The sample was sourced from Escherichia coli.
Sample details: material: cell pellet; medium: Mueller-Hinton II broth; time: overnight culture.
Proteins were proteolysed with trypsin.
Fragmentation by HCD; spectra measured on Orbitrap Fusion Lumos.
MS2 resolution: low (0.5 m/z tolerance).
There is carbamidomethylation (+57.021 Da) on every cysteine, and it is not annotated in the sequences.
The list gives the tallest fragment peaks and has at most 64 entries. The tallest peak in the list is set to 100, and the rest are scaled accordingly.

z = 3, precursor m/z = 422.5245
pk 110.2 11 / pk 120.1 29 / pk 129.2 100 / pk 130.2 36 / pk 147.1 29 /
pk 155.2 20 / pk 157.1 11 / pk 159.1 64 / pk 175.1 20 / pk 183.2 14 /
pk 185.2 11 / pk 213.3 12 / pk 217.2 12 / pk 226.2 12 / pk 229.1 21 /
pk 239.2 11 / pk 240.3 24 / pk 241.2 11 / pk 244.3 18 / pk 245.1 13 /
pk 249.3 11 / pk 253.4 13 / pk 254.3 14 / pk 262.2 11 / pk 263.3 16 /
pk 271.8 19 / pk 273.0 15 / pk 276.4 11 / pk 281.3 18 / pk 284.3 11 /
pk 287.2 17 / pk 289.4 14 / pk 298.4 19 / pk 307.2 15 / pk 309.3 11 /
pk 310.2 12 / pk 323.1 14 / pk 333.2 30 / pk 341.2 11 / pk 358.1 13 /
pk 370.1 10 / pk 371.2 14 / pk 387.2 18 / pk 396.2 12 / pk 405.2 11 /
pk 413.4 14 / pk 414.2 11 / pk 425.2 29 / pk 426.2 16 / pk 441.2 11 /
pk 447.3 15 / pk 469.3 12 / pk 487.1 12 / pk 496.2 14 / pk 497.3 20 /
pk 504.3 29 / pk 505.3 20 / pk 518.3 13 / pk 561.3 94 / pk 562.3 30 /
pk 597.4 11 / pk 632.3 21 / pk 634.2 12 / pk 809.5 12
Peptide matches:
1. M[+15.9949]NKDEAGGNWK | confident
Modified residues: oxidation on M1
Calculated mass: 1264.5506 Da
Precursor mass error: +0.8 ppm
Backbone bonds with an ion: 7 of 10
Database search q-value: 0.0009
From protein: UPF0337 protein YjbJ (yjbJ, P68207)
Species: Escherichia coli
Observed mass: 1264.552 Da
Residues whose order the peaks leave open: M1-D4
Explained peaks:
pk 110.2 11 [unknown] / pk 120.1 29 [a1] / pk 129.2 100 [y1-H2O] / pk 130.2 36 [unknown] / pk 147.1 29 [y1] /
pk 155.2 20 [unknown] / pk 157.1 11 [unknown] / pk 159.1 64 [imm(W)] / pk 175.1 20 [unknown] / pk 183.2 14 [unknown] /
pk 185.2 11 [unknown] / pk 213.3 12 [unknown] / pk 217.2 12 [unknown] / pk 226.2 12 [unknown] / pk 229.1 21 [unknown] /
pk 239.2 11 [unknown] / pk 240.3 24 [unknown] / pk 241.2 11 [unknown] / pk 244.3 18 [unknown] / pk 245.1 13 [unknown] /
pk 249.3 11 [unknown] / pk 253.4 13 [b4++] / pk 254.3 14 [unknown] / pk 262.2 11 [unknown] / pk 263.3 16 [unknown] /
pk 271.8 19 [unknown] / pk 273.0 15 [unknown] / pk 276.4 11 [unknown] / pk 281.3 18 [y5++] / pk 284.3 11 [unknown] /
pk 287.2 17 [unknown] / pk 289.4 14 [unknown] / pk 298.4 19 [unknown] / pk 307.2 15 [unknown] / pk 309.3 11 [unknown] /
pk 310.2 12 [unknown] / pk 323.1 14 [unknown] / pk 333.2 30 [y2] / pk 341.2 11 [unknown] / pk 358.1 13 [unknown] /
pk 370.1 10 [unknown] / pk 371.2 14 [unknown] / pk 387.2 18 [unknown] / pk 396.2 12 [unknown] / pk 405.2 11 [unknown] /
pk 413.4 14 [unknown] / pk 414.2 11 [unknown] / pk 425.2 29 [unknown] / pk 426.2 16 [unknown] / pk 441.2 11 [unknown] /
pk 447.3 15 [y3] / pk 469.3 12 [unknown] / pk 487.1 12 [unknown] / pk 496.2 14 [unknown] / pk 497.3 20 [unknown] /
pk 504.3 29 [y4] / pk 505.3 20 [unknown] / pk 518.3 13 [unknown] / pk 561.3 94 [y5] / pk 562.3 30 [y5 M+1] /
pk 597.4 11 [unknown] / pk 632.3 21 [y6] / pk 634.2 12 [b5] / pk 809.5 12 [unknown]